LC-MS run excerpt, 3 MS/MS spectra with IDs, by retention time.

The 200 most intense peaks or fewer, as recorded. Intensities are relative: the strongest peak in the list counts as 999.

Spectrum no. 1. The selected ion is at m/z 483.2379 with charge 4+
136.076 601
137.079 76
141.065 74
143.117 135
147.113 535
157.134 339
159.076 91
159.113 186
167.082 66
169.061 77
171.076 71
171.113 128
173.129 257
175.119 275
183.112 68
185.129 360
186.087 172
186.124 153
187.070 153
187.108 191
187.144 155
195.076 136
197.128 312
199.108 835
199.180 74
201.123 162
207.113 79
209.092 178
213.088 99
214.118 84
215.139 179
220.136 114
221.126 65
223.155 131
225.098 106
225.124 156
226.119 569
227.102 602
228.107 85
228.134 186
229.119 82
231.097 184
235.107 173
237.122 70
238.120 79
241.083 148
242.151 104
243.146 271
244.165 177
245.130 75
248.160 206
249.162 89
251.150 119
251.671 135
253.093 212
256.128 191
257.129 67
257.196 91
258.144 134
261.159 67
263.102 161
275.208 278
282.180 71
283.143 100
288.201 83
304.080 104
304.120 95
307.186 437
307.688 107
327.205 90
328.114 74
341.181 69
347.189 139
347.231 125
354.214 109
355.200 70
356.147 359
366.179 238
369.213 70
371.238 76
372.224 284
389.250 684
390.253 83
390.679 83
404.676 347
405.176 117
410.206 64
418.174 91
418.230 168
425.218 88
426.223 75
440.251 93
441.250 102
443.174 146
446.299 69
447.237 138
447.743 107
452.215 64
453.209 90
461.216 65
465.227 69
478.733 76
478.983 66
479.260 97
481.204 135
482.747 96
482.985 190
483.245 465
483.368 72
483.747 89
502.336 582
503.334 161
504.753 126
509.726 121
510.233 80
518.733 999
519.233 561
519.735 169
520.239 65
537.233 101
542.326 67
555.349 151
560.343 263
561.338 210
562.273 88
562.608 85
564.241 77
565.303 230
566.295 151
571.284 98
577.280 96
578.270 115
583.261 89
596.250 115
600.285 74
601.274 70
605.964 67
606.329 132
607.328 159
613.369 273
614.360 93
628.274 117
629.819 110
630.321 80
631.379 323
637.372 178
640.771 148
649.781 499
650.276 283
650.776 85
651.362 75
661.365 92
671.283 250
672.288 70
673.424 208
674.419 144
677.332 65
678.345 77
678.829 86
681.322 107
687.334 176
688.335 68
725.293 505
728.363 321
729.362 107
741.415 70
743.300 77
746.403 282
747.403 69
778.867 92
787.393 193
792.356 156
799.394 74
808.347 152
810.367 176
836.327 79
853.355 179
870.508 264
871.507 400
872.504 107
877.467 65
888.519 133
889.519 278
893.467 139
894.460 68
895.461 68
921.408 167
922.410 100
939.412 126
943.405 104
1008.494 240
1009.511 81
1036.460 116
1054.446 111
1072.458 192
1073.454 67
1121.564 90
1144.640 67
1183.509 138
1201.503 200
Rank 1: PEESIDHIDFDELNKK selected as M+1
Certainty: 99%
Runners-up: none
Theoretical neutral mass: 1927.9163 Da; Matched intensity: 46%; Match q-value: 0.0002; Neutral mass: 1928.922 Da (M+1 peak); Residues the ladder does not order: P1-E2
Peak annotations: 147.113: y1; 173.129: internal SI-CO; 183.112: internal SI-H2O; 199.108: a2; 201.123: internal SI; 209.092: b2-H2O; 223.155: internal HI-CO; 225.098: internal DH-CO; 227.102: b2; 228.107: b2 iso1; 228.134: internal LN; 229.119: internal ID; 235.107: internal DF-CO; 243.146: internal NK; 251.150: internal HI; 251.671: y4++; 253.093: internal DH; 257.196: y2-H2O; 263.102: internal DF; 275.208: y2; 307.186: y5-H2O++; 307.688: y5-H2O++ iso1; 356.147: b3; 366.179: internal IDH; 371.238: y3-H2O; 372.224: y3-NH3; 389.250: y3; 390.253: y3 iso1; 404.676: b7++; 405.176: b7++ iso1; 443.174: b4; 447.237: y7++; 447.743: y7++ iso1; 452.215: b8-H2O++; 453.209: internal SIDH; 461.216: b8++; 478.733: precursor-NH3++++; 478.983: precursor-NH3++++ iso1; 479.260: internal IDHI; 481.204: internal DHID; 482.985: precursor++++; 502.336: y4; 504.753: y8++; 509.726: b9-H2O++; 518.733: b9++; 519.233: b9++ iso1; 519.735: b9++ iso2; 520.239: b9++ iso3; 583.261: b10-H2O++; 613.369: y5-H2O; 614.360: y5-NH3; 629.819: y10++; 630.321: y10++ iso1; 631.379: y5; 640.771: b11-H2O++; 649.781: b11++; 671.283: b6; 672.288: b6 iso1; 678.345: y11-H2O++; 678.829: y11-NH3++; 687.334: y11++; 746.403: y6; 747.403: y6 iso1; 778.867: y13-NH3++; 787.393: y13++; 808.347: b7; 893.467: y7; 1008.494: y8; 1036.460: b9; 1121.564: y9; 1183.509: b10

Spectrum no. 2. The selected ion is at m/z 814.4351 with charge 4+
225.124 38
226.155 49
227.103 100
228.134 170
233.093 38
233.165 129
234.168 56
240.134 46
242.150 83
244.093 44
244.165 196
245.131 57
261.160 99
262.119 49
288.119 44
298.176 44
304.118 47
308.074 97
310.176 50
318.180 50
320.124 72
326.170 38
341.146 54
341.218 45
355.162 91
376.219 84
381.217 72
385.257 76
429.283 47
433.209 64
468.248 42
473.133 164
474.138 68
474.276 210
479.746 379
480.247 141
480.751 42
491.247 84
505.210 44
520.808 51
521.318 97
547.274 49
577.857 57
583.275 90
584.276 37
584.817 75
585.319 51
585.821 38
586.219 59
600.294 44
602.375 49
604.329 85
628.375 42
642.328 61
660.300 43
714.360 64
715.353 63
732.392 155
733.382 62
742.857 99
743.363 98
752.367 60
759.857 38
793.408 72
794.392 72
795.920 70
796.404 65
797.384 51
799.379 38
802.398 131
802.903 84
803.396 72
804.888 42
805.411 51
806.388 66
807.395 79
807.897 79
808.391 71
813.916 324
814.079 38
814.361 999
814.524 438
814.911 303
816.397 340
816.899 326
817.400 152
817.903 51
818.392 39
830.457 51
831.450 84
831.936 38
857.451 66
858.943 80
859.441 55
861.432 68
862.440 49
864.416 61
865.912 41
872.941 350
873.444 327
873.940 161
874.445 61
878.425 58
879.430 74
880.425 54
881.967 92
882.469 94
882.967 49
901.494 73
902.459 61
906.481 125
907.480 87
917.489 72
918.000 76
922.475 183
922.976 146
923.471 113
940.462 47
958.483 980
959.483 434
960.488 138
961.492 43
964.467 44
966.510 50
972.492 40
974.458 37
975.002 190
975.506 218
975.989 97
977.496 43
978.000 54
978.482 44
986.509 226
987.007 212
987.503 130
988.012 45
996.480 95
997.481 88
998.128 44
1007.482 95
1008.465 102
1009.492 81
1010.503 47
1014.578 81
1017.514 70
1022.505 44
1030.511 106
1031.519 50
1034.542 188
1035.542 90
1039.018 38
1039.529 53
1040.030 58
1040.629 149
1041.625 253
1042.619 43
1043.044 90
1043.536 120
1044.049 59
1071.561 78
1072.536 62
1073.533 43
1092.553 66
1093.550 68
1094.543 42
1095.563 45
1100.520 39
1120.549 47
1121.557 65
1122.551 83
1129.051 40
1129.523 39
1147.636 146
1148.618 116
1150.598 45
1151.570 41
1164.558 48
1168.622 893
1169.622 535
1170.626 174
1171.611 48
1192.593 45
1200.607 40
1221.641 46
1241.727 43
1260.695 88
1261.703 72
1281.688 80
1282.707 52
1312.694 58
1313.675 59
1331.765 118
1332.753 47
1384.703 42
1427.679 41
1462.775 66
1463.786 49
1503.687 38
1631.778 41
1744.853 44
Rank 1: KIKELNEDDNIDGFIVQLPLPEQIDTQK selected as M+2
Certainty: 99%
Runners-up: none
Theoretical neutral mass: 3251.6925 Da; Matched intensity: 47%; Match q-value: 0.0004; Neutral mass: 3253.711 Da (M+2 peak); Residues the ladder does not order: K1-N10, I11-D12, T26-K28
Peak annotations: 227.103: internal PE; 228.134: internal LN; 233.165: internal FI-CO; 242.150: internal QL; 244.093: internal NE; 261.160: internal FI; 318.180: internal GFI; 320.124: internal DGF; 341.218: internal IVQ; 355.162: internal PEQ; 376.219: y3; 433.209: internal IDGF; 468.248: internal LPEQ; 479.746: y8++; 480.247: y8++ iso1; 480.751: y8++ iso2; 491.247: y4; 583.275: internal PEQID; 584.276: internal PEQID iso1; 584.817: y10++; 585.319: y10++ iso1; 585.821: y10++ iso2; 600.294: b10++; 604.329: y5; 714.360: b12++; 715.353: y6-NH3; 732.392: y6; 742.857: b13++; 743.363: b13++ iso1; 807.395: b14-H2O++; 807.897: b14-H2O++ iso1; 816.397: b14++; 816.899: b14++ iso1; 817.400: b14++ iso2; 817.903: b14++ iso3; 861.432: y7; 862.440: y7 iso1; 864.416: b15-NH3++; 872.941: b15++; 873.444: b15++ iso1; 873.940: b15++ iso2; 874.445: b15++ iso3; 922.475: b16++; 922.976: b16++ iso1; 923.471: b16++ iso2; 940.462: y8-H2O; 958.483: y8; 959.483: y8 iso1; 960.488: y8 iso2; 961.492: y8 iso3; 977.496: b17-H2O++; 978.000: b17-H2O++ iso1; 986.509: b17++; 987.007: b17++ iso1; 987.503: b17++ iso2; 988.012: b17++ iso3; 1034.542: b18-NH3++; 1043.044: b18++; 1071.561: y9; 1150.598: y10-H2O; 1168.622: y10; 1169.622: y10 iso1; 1170.626: y10 iso2; 1281.688: y11; 1427.679: b12; 1631.778: b14; 1744.853: b15

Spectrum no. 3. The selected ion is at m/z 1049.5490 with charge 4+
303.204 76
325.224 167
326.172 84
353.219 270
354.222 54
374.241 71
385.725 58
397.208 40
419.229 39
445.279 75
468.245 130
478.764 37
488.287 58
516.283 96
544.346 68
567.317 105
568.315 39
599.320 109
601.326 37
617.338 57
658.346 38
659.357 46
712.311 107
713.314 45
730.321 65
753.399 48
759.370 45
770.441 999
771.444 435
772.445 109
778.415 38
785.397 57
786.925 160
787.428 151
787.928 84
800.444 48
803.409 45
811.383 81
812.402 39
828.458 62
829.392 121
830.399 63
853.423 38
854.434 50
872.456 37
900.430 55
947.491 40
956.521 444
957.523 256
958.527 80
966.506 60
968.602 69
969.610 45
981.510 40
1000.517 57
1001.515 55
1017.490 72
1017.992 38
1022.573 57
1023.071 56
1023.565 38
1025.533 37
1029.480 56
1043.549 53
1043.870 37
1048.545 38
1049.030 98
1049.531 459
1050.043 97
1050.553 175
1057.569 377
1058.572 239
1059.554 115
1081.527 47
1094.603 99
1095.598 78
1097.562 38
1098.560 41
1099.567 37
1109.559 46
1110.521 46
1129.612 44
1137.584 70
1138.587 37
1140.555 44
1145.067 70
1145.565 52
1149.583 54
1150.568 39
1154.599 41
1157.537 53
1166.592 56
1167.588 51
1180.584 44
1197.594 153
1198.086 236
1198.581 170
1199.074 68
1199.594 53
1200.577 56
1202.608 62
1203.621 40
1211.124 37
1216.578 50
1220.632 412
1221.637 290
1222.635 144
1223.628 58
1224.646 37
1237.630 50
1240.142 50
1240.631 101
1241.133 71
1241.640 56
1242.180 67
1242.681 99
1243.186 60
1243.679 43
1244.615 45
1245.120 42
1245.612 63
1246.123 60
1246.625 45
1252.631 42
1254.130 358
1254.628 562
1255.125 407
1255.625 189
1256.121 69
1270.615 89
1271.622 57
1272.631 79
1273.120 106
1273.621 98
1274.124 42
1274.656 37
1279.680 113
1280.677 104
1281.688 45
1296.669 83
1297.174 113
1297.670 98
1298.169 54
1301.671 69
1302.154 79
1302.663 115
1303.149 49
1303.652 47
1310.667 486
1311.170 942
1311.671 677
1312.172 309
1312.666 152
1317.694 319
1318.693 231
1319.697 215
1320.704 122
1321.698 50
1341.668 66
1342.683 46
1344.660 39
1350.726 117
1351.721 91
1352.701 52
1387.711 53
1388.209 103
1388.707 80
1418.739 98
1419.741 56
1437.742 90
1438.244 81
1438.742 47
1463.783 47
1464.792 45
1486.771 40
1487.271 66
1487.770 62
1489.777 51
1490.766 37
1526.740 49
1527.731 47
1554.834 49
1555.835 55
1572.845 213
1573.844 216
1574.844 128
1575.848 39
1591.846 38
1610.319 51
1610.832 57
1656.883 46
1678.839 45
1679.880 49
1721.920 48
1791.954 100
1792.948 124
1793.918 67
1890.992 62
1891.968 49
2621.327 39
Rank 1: AEEEGTLVAEQLAGQKPHIDYNLIPGVVYTWPEVAAVGK selected as M+3
Certainty: 85%
Runners-up: AEEEGTLVAEQIAGQKPHIDYNLIPGVVYTWPEVAAVGK selected as M+3 (15%)
Mass alone cannot separate the I and L versions.
Theoretical neutral mass: 4191.1528 Da; Matched intensity: 60%; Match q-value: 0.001; Neutral mass: 4194.167 Da (M+3 peak); Residues the ladder does not order: A1-L7, G14-Q15, K16-Y21, P25-G26, P32-E33, V37-K39
Peak annotations (best match): 303.204: y3; 326.172: internal PEV; 353.219: internal PGVV; 354.222: internal PGVV iso1; 374.241: y4; 385.725: y8++; 397.208: internal PEVA; 419.229: internal GVVY; 445.279: y5; 468.245: internal PEVAA; 478.764: y9++; 516.283: internal PGVVY; 544.346: y6; 567.317: internal PEVAAV; 568.315: internal PEVAAV iso1; 712.311: b7-H2O; 713.314: b7-H2O iso1; 730.321: b7; 770.441: y8; 771.444: y8 iso1; 772.445: y8 iso2; 778.415: y15-NH3++; 786.925: y15++; 787.428: y15++ iso1; 787.928: y15++ iso2; 811.383: b8-H2O; 829.392: b8; 830.399: b8 iso1; 900.430: b9; 956.521: y9; 957.523: y9 iso1; 958.527: y9 iso2; 1029.480: b10; 1057.569: y10; 1058.572: y10 iso1; 1140.555: b21++; 1157.537: b11; 1197.594: b22++; 1198.086: b22++ iso1; 1198.581: b22++ iso2; 1199.074: b22++ iso3; 1202.608: y11-H2O; 1203.621: y11-H2O iso1; 1220.632: y11; 1221.637: y11 iso1; 1222.635: y11 iso2; 1223.628: y11 iso3; 1254.130: b23++; 1254.628: b23++ iso1; 1255.125: b23++ iso2; 1255.625: b23++ iso3; 1270.615: b12; 1271.622: b12 iso1; 1272.631: b12 iso2; 1301.671: y12-H2O; 1302.154: b24-NH3++; 1302.663: b24-NH3++ iso1; 1310.667: b24++; 1311.170: b24++ iso1; 1311.671: b24++ iso2; 1312.172: b24++ iso3; 1341.668: b13; 1342.683: b13 iso1; 1387.711: b26++; 1388.209: b26++ iso1; 1388.707: b26++ iso2; 1486.771: b28++; 1487.271: b28++ iso1; 1487.770: b28++ iso2; 1526.740: b15; 1527.731: b15 iso1; 1554.834: y15-H2O; 1555.835: y15-NH3; 1572.845: y15; 1573.844: y15 iso1; 1574.844: y15 iso2; 1575.848: y15 iso3; 1610.319: b30-NH3++; 1610.832: b30-NH3++ iso1

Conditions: The sample is from Maribacter sp. MAR_2009_72. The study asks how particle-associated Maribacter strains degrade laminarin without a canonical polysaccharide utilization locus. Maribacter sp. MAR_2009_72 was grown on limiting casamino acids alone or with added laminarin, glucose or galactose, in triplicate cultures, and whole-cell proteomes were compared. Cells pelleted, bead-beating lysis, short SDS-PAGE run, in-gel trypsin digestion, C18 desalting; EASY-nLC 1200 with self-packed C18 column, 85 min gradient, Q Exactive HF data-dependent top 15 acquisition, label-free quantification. The sample: strain: MAR_2009_72 (DSM 29384); material: cells; medium: HaHa_100V with 0.3 g/L casamino acids; treatment: galactose; dose: 2 g/L; time: harvest at OD600 0.25. Cleaved with trypsin. Instrument used: Q Exactive HF. Fragmentation used: HCD.